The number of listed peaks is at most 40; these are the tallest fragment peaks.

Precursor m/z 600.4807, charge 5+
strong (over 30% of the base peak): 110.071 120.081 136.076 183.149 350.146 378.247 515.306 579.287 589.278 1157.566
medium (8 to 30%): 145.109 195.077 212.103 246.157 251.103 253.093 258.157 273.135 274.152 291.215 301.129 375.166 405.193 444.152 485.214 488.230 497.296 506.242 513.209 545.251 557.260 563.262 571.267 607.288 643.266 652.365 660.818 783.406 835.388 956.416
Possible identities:
1. (+144.10)-EMTTFSDYPIPDHYPNYMHHSK(+144.10): confident, 99%
Modifications: an iTRAQ 4-plex tag on the N-terminus and an iTRAQ 4-plex tag on K22 | Precursor error: +0.1 ppm | Bond coverage: 13 of 21 | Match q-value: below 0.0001 | Protein match: Flavin-containing monooxygenase (Gm4846, B2RWH8) | Position in protein: 66-87 | Taxon: Mus musculus | Observed mass: 2997.367 Da | Order not fixed by the main ion series: F5-D7, Y8-I10, P11-H13, P15-Y17
Peaks accounted for: imm. H = 110.07; imm. F = 120.08; imm. Y = 136.08; intact tag = 145.11; internal-PN = 212.10; a1 = 246.16; internal-DH = 253.09; y3++ = 258.16; internal-HY-CO = 273.14; b1 = 274.15; y1 = 291.22; internal-HY = 301.13; internal-PDH = 350.15; internal-YPN = 375.17; y2 = 378.25; b2 = 405.19; b3-H2O = 488.23; y3-H2O = 497.30; b3 = 506.24; internal-PDHY = 513.21; y3 = 515.31; y12+++ = 557.26; y8++ = 579.29; b4-H2O = 589.28; b4 = 607.29; internal-PNYMH = 643.27; y4 = 652.37; y9++ = 660.82; y5 = 783.41; y12++ = 835.39; b7 = 956.42; y8 = 1157.57

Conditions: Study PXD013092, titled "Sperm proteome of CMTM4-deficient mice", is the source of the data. The sample material stems from Mus musculus. The protein sample was treated with trypsin for digestion. Measured on Q Exactive.